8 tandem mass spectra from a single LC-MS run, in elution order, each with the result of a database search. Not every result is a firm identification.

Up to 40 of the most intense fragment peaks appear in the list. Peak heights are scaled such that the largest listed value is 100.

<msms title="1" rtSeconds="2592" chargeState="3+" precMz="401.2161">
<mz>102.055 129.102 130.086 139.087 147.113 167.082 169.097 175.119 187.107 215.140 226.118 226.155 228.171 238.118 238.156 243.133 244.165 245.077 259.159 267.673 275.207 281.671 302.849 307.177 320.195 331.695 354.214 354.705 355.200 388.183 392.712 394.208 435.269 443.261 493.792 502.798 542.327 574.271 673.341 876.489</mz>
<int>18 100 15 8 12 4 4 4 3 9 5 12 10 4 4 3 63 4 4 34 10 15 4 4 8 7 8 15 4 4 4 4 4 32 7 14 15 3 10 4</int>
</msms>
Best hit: VKPAS[Phospho]PVAQPK, 0.99
Modified residues: phosphorylation on S5 | Monoisotopic mass: 1200.6268 Da
Matched peaks: y_1-H2O+ 129.102, y_1-NH3+ 130.086, y_1+ 147.113, internal PA 169.097, internal QP 226.118, y_2-H2O+ 226.155, b_2+ 228.171, y_2+ 244.165, b_6-H3PO4++ 281.671, y_6++ 320.195, y_3-H2O+ 354.214, y_7-H3PO4++ 354.705, y_3-NH3+ 355.200, y_4+ 443.261, y_10-H3PO4++ 502.798, y_5+ 542.327, y_9-H3PO4+ 876.489

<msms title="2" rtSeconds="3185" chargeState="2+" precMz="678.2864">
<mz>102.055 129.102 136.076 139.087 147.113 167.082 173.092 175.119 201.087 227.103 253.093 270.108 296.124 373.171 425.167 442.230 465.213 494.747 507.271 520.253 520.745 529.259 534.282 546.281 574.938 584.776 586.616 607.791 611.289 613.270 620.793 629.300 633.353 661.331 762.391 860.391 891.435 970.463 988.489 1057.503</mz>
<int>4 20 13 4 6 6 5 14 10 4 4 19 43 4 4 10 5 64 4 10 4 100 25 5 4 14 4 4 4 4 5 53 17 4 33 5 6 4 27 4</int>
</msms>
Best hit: AES[Phospho]PEEVAC[Carbamidomethyl]RK, 0.99
Modified residues: phosphorylation on S3 and carbamidomethylation on C9 | Monoisotopic mass: 1354.5588 Da
Matched peaks: Imm-E 102.055, y_1-H2O+ 129.102, y_1+ 147.113, a_2+ 173.092, b_2+ 201.087, internal PE 227.103, b_3-H3PO4+ 270.108, y_8++ 494.747, y_9-H3PO4++ 529.259, y_4+ 534.282, prec-H3PO4++ 629.300, y_5+ 633.353, y_6+ 762.391, y_7+ 891.435, y_8+ 988.489, y_9-H3PO4+ 1057.503

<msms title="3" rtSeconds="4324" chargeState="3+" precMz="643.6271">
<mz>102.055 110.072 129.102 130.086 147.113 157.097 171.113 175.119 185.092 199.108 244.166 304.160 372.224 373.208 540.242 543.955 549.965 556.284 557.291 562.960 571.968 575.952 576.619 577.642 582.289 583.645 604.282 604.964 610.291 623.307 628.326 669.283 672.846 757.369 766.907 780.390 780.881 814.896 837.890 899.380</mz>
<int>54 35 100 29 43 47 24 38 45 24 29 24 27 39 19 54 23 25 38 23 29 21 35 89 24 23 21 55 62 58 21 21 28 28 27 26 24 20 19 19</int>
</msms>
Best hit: SPLEHSS[Phospho]PEKEAPSPEK, 0.70 / SPLEHS[Phospho]SPEKEAPSPEK, 0.20 / something else, 0.10
Same sequence; the site is what is uncertain.
Matched peaks for the leading candidate: Imm-E 102.055, Imm-H 110.072, y_1-H2O+ 129.102, y_1-NH3+ 130.086, y_1+ 147.113, a_2+ 157.097, b_2+ 185.092, y_3+ 373.208, y_10++ 556.284, y_5+ 557.291, y_6+ 628.326, y_7+ 757.369

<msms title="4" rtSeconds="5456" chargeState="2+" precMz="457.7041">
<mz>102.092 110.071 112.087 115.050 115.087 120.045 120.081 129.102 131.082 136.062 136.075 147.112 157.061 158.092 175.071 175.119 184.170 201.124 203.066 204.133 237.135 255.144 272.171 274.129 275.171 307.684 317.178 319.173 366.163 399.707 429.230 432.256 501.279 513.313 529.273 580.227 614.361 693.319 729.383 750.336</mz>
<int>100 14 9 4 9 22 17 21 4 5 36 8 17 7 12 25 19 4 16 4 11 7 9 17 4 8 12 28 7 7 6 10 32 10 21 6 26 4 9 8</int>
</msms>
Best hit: SDLS[Phospho]LGSR, 0.99
Modified residues: phosphorylation on S4 | Monoisotopic mass: 913.3906 Da
Matched peaks: Imm-R-NH3 112.087, y_1-NH3+ 158.092, a_2+ 175.071, y_1+ 175.119, b_2+ 203.066, y_6-H3PO4++ 307.684, y_3+ 319.173, y_4+ 432.256, y_5-H3PO4+ 501.279, y_6-H3PO4+ 614.361, y_7-H3PO4+ 729.383

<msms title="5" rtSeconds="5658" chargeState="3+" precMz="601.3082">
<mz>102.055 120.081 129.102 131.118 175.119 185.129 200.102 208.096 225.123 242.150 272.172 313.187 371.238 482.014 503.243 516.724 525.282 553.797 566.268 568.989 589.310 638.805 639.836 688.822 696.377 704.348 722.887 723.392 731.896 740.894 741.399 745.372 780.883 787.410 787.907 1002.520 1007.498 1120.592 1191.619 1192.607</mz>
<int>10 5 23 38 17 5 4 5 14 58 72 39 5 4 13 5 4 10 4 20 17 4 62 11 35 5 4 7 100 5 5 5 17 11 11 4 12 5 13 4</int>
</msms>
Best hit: LQAITASSANLRHS[Phospho]PR, 0.70 / LQAITAS[Phospho]SANLRHSPR, 0.10 / LQAITASS[Phospho]ANLRHSPR, 0.05
Same sequence; the site is what is uncertain.
Matched peaks for the leading candidate: y_1+ 175.119, internal AI 185.129, internal QA 200.102, b_2-NH3+ 225.123, b_2+ 242.150, y_2+ 272.172, b_3+ 313.187, y_10-H3PO4++ 553.797, y_11-H3PO4++ 589.310, y_12-H3PO4++ 639.836, y_12++ 688.822, y_13-H3PO4++ 696.377, y_14-H3PO4++ 731.896, y_13++ 745.372, y_14++ 780.883

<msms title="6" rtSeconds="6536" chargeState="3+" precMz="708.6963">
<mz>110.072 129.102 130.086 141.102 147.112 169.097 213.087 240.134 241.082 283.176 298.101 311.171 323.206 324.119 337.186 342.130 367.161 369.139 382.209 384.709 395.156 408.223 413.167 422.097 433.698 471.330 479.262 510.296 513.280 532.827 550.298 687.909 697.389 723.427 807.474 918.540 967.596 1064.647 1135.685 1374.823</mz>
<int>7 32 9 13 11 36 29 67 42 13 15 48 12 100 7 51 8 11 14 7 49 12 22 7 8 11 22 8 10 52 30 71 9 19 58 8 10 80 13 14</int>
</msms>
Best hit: [Acetyl]-S[Phospho]ETAPAAPAAAPPAEKAPVKK, 0.90 / [Acetyl]-SET[Phospho]APAAPAAAPPAEKAPVKK, 0.05
Same sequence; the site is what is uncertain.
Modified residues: acetylation on the N-terminus and phosphorylation on S1 | Monoisotopic mass: 2123.0664 Da
Matched peaks for the leading candidate: y_1-H2O+ 129.102, y_1-NH3+ 130.086, internal AP-CO 141.102, y_1+ 147.112, internal AP 169.097, internal APA 240.134, b_2-H3PO4+ 241.082, internal APAA 311.171, internal PAAP 337.186, b_3-H3PO4+ 342.130, internal PAAPA 408.223, b_4-H3PO4+ 413.167, b_3-H2O+ 422.097, y_4+ 471.330, internal PAAPAA 479.262, y_10++ 532.827, y_14++ 687.909, y_15++ 723.427, y_17++ 807.474, y_9+ 967.596, y_10+ 1064.647, y_11+ 1135.685, y_14+ 1374.823

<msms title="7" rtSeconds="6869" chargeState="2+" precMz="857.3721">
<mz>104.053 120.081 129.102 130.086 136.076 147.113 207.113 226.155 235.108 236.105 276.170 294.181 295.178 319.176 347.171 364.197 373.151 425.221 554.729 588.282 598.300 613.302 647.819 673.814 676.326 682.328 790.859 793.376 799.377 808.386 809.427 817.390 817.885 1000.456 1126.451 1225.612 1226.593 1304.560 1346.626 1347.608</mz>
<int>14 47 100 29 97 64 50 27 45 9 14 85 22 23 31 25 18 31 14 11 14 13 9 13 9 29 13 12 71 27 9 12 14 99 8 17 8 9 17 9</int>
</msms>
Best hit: YASS[Phospho]PKPNNSYMFK, 0.95
Modified residues: phosphorylation on S4 | Monoisotopic mass: 1712.7270 Da
Matched peaks: Imm-M 104.053, Imm-F 120.081, y_1-H2O+ 129.102, y_1-NH3+ 130.086, Imm-Y 136.076, y_1+ 147.113, a_2+ 207.113, internal PK 226.155, b_2+ 235.108, y_2-H2O+ 276.170, y_2+ 294.181, y_3+ 425.221, b_10-H2O++ 554.729, y_4+ 588.282, y_10++ 613.302, y_11-H3PO4++ 647.819, prec-H3PO4++ 808.386, y_8+ 1000.456, b_10+ 1126.451, y_10+ 1225.612

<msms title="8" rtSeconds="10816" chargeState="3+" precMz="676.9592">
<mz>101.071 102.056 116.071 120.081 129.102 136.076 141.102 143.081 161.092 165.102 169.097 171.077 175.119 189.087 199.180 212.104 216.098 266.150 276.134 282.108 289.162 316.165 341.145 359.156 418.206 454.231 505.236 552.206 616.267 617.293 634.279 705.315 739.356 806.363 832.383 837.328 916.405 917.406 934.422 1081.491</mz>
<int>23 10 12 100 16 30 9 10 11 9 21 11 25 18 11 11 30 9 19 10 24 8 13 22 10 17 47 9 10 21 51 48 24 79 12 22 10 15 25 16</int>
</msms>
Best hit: STS[Phospho]TLYSQFQTAESENR, 0.75 / STST[Phospho]LYSQFQTAESENR, 0.10 / something else, 0.15
Same sequence; the site is what is uncertain.
Matched peaks for the leading candidate: Imm-Q 101.071, Imm-E 102.056, Imm-F 120.081, Imm-Y 136.076, a_2+ 161.092, b_2-H2O+ 171.077, y_1+ 175.119, b_2+ 189.087, internal SQ 216.098, internal QF 276.134, y_2+ 289.162, b_4-H3PO4+ 359.156, y_3+ 418.206, y_4+ 505.236, b_5-H2O+ 552.206, y_5-H2O+ 616.267, y_5+ 634.279, y_6+ 705.315, y_7+ 806.363, y_8-H2O+ 916.405, y_8+ 934.422, y_9+ 1081.491

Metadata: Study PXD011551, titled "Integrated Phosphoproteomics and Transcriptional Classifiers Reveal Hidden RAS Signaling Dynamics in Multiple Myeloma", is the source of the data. Sample origin: Homo sapiens. The sample: health: multiple myeloma; strain: MM.1S; extract: phosphopeptide enrichment (Fe3+-IMAC). The proteins underwent trypsin digestion. The mass spectrometer used was Q Exactive Plus, with HCD as the fragmentation method.